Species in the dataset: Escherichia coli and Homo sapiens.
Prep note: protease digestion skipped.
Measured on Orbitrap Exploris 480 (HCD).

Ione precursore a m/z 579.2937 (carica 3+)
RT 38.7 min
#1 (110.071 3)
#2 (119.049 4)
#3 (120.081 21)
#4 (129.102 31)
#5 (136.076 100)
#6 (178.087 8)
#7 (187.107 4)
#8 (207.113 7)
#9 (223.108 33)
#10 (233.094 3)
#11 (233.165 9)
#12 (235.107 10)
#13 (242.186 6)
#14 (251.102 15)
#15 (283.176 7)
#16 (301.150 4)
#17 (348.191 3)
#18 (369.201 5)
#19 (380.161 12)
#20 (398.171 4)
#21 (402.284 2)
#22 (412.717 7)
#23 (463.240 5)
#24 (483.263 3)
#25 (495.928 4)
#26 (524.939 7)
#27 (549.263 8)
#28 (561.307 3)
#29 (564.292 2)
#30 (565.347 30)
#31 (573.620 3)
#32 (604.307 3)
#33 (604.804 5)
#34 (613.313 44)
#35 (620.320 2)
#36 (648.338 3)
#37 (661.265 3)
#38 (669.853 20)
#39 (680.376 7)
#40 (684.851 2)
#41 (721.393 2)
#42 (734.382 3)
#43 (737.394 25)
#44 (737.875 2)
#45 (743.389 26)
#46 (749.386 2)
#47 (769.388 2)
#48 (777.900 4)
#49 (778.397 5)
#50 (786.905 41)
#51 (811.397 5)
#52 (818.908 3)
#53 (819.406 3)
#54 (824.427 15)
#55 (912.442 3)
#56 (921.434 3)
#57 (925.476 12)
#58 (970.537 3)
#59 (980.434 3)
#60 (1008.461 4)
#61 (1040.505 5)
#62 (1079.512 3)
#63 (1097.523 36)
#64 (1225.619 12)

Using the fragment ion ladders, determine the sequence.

The precursor has m/z 579.2937 and charge 3+, which gives a neutral mass of 1734.859 Da.

y-ion ladder, read starting at the C-terminus, from H2O plus a proton (19.018):
y? 402.284: +383.266 = residues left unassigned
y? 565.347: +163.063 = Y
y? 680.376: +115.029 = D
y? 737.394: +57.018 = G
y? 824.427: +87.033 = S
y? 925.476: +101.049 = T
y? 1040.505: +115.029 = D
y? 1097.523: +57.018 = G
y? 1225.619: +128.096 = K
The whole peptide (MH+) lies 510.25 above the last y ion, matching residues left unassigned

b series from the N-terminal end, starting value H+ (1.007):
b2 251.102: +250.095 = perhaps C + F, or S + Y (order unknown)
b3 398.171: +147.069 = F
b? 811.397: +413.226 = residues left unassigned
b? 912.442: +101.045 = T

Between the cleavages of b 398.171 and y 1225.619, by the precursor mass: 113.08 = L/I

Putting the steps together: <gap 250.095>FLKGDTSGDY<gap 383.266>. This is not a full sequence. Read L as L or I.

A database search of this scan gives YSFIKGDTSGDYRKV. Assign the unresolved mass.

Gap 250.095 -> YS (250.095)
Gap 383.266 -> RKV (383.264)
Calculated mass 1734.858 Da; observed 1734.859 Da.

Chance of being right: 0.99
Marked peaks:
402.28: y3
565.35: y4
283.18: y4 2+
680.38: y5
737.39: y6
369.20: y6 2+
824.43: y7
412.72: y7 2+
925.48: y8
463.24: y8 2+
1040.51: y9
1097.52: y10
549.26: y10 2+
1225.62: y11
613.31: y11 2+
669.85: y12 2+
743.39: y13 2+
495.93: y13 3+
786.91: y14 2+
524.94: y14 3+
251.10: b2
398.17: b3
811.40: b7
912.44: b8
1079.51: y10-H2O
604.31: y11-H2O 2+
604.80: y11-NH3 2+
734.38: y13-H2O 2+
777.90: y14-H2O 2+
778.40: y14-NH3 2+
233.09: b2-H2O
380.16: b3-H2O
223.11: a2
573.62: precursor-NH3 3+
207.11: int SF-CO
235.11: int SF
242.19: int IK
301.15: int KGD
348.19: int SFI
120.08: imm. F
136.08: imm. Y